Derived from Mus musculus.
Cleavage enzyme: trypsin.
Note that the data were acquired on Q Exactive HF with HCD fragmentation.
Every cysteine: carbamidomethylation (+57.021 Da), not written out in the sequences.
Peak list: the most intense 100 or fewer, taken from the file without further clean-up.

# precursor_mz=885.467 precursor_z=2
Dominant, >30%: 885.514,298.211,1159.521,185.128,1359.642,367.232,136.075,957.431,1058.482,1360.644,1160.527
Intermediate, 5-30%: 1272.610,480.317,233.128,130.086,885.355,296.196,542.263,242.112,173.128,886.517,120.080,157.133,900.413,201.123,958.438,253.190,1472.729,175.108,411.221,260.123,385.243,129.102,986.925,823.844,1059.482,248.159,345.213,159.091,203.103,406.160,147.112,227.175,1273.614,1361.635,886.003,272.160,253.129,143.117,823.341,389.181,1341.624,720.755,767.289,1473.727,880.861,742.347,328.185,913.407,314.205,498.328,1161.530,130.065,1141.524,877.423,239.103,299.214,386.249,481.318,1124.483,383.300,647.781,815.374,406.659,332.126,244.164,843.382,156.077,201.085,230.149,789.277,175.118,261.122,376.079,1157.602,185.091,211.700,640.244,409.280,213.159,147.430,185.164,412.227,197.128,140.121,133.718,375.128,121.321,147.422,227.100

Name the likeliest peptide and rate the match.
LALLSLTTGGTAEMYTK (prob. 0.99)

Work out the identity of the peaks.
y1-H2O: 129.102
y1-NH3: 130.086
immonium Y: 136.075
y1: 147.112
a2: 157.133
int LS-CO: 173.128
int TT-CO: 175.108
int TT-H2O: 185.091
b2: 185.128
int AE: 201.085
int LS: 201.123
int TT: 203.103
int LL: 227.175
y2-H2O: 230.149
int TTG-H2O: 242.112
y2: 248.159
int TTG: 260.123
int LLS-H2O: 296.196
b3: 298.211
b3+i: 299.214
int LLS: 314.205
int AEM: 332.126
int ALLS: 385.243
int ALLS+i: 386.249
y3: 411.221
y3+i: 412.227
b5-H2O: 480.317
b5-H2O+i: 481.318
b5: 498.328
y4: 542.263
y6: 742.347
y7: 843.382
y8: 900.413
y9: 957.431
y9+i: 958.438
y10: 1058.482
y10+i: 1059.482
y11-H2O: 1141.524
y11: 1159.521
y11+i: 1160.527
y11+2i: 1161.530
y12: 1272.610
y12+i: 1273.614
y13-H2O: 1341.624
y13: 1359.642
y13+i: 1360.644
y14: 1472.729
y14+i: 1473.727